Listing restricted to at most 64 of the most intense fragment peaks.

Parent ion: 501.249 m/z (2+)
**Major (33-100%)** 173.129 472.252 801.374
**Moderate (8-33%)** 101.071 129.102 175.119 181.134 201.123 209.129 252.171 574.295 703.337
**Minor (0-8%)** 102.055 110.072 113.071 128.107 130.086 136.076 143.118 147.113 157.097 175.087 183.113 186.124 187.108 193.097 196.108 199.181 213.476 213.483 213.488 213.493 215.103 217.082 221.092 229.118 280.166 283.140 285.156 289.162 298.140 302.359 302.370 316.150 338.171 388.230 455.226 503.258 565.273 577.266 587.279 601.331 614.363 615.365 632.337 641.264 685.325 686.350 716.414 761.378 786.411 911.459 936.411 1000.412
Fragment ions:
- 175.119: y1
- 472.252: y4
- 587.279: y5
- 686.350: y6
- 801.374: y7
- 201.123: b2
- 316.150: b3
- 455.226: y4-NH3
- 183.113: b2-H2O
- 298.140: b3-H2O
- 173.129: a2
- 187.108: int VD-CO
- 215.103: int VD
- 102.055: E immonium
Rank 1: TVDVDPAER
Confidence: 98%
Share of listed intensity explained: 52%; Cleavages seen: 5 of 8; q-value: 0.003; Measured neutral mass: 1000.483 Da

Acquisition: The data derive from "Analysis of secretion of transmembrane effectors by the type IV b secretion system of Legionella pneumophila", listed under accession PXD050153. The sample under study is from Legionella pneumophila. Enzymatic digestion was performed using trypsin. MS2 spectra: HCD, acquired on Q Exactive.